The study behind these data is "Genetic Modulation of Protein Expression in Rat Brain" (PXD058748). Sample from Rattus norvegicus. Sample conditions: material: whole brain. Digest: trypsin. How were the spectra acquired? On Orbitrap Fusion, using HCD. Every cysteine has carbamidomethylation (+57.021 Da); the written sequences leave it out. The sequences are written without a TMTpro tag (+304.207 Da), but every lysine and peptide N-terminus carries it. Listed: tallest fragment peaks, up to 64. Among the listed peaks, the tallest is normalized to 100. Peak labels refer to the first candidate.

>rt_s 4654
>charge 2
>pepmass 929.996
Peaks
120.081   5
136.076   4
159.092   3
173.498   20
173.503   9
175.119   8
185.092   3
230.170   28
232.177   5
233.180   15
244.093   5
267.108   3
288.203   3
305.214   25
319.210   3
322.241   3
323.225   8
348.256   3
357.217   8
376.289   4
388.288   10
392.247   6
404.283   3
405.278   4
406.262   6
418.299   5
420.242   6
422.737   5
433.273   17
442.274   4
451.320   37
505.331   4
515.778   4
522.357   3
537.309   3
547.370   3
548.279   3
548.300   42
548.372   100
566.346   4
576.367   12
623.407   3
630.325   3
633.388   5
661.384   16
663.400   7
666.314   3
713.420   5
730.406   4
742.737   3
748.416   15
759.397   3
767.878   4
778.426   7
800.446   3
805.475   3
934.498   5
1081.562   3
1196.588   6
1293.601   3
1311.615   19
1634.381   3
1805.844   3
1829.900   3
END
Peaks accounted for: 451.320 [y1], 548.372 [y2], 663.400 [y3], 778.426 [y4], 433.273 [b1], 548.300 [b2], 661.384 [b3], 748.416 [b4], 934.498 [b5], 1081.562 [b6], 1196.588 [b7], 1311.615 [b8], 730.406 [b4-H2O], 1293.601 [b8-H2O], 405.278 [a1], 633.388 [a3], 120.081 [immonium F], 159.092 [immonium W], 305.214 [tag ion]
Assignment: QDISWFDDPK (0.99)
Modifications: only the fixed ones; Calculated mass: 1857.9758 Da; Share of listed intensity explained: 56%; Bonds covered: 9 of 9; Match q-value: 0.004; Precursor neutral mass: 1857.977 Da